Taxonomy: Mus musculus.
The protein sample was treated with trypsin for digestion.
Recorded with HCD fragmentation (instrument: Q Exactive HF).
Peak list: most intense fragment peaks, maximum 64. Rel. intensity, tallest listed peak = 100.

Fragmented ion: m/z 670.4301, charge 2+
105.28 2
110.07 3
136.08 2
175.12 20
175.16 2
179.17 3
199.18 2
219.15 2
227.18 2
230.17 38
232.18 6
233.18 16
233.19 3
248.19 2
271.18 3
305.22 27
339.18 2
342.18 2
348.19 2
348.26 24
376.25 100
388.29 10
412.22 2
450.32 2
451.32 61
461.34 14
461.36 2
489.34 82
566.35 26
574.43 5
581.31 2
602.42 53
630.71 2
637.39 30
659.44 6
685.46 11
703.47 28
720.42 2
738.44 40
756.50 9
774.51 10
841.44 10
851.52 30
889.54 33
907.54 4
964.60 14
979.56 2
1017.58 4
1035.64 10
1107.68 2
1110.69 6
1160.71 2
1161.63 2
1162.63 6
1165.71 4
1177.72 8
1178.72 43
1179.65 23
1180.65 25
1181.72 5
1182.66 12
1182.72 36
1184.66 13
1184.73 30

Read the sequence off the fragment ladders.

Neutral mass 1338.846 Da (precursor m/z 670.4301, 2+).

From the C-terminus, the y series, with water plus one proton (19.018) as its origin:
y1 451.32: +432.30 = K(+304.21)
y2 566.35: +115.03 = D
y3 637.39: +71.04 = A
y4 738.44: +101.05 = T
y5 851.52: +113.08 = L/I
y6 964.60: +113.08 = L/I
From the final y ion to the whole peptide (MH+): 375.25 = A with the terminal +304.21

The b series goes from the N-terminus, and its starting value is a proton (1.007):
b1 376.25: +375.24 = A with the terminal +304.21
b2 489.34: +113.09 = L/I
b3 602.42: +113.08 = L/I
b4 703.47: +101.05 = T
b5 774.51: +71.04 = A
b6 889.54: +115.03 = D
How far from the last b ion to MH+ minus water? 432.30 = K(+304.21)

The spectrum is assigned to (tmtpro)-AILTADK(tmtpro), calculated mass 1338.837 Da. The ladders do not distinguish L from I.

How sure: 99%
Ion assignments: 199.18 (internal IL-28), 227.18 (internal IL), 305.22 (intact tag), 348.26 (a(1)), 376.25 (b(1)), 451.32 (y(1)), 461.34 (a(2)), 489.34 (b(2)), 566.35 (y(2)), 574.43 (a(3)), 602.42 (b(3)), 637.39 (y(3)), 685.46 (b(4)-18), 703.47 (b(4)), 720.42 (y(4)-18), 738.44 (y(4)), 756.50 (b(5)-18), 774.51 (b(5)), 851.52 (y(5)), 889.54 (b(6)), 964.60 (y(6))